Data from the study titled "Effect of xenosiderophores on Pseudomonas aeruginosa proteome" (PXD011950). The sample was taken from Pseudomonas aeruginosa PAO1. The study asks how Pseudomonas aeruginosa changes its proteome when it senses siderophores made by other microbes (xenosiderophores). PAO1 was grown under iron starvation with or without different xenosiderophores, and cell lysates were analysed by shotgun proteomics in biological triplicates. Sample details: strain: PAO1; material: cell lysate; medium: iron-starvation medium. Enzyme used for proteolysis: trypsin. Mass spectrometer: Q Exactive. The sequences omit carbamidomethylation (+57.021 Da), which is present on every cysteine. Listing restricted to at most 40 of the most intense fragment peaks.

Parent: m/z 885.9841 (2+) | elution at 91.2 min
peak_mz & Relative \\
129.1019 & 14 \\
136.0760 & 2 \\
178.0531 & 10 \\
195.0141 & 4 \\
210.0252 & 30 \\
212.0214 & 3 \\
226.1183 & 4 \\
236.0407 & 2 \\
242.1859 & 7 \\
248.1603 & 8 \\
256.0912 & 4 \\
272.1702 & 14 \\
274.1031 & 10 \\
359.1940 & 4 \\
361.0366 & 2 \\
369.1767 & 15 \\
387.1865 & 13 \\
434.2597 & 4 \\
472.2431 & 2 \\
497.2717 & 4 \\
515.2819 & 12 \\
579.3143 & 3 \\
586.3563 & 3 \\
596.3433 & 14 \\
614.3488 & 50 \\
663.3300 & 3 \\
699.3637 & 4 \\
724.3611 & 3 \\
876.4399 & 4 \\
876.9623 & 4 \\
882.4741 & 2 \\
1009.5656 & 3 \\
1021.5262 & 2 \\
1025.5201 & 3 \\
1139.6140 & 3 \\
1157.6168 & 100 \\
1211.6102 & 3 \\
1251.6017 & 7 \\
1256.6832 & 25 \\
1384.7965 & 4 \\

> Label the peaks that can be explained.
248.1603 (y2), 434.2597 (y4), 663.3300 (y6), 876.4399 (y8), 1157.6168 (y11), 579.3143 (y11 2+), 1256.6832 (y12), 274.1031 (b3), 387.1865 (b4), 515.2819 (b5), 614.3488 (b6), 1009.5656 (b10), 129.1019 (y1-H2O), 1139.6140 (y11-H2O), 256.0912 (b3-H2O), 369.1767 (b4-H2O), 497.2717 (b5-H2O), 596.3433 (b6-H2O), 359.1940 (a4), 586.3563 (a6), 242.1859 (int(LK))

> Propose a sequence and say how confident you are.
N[Deamidated]GTLKVPAINVNDSVTK 98%

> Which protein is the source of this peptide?
Adenosylhomocysteinase (ahcY, Q9I685), residues 178 to 194.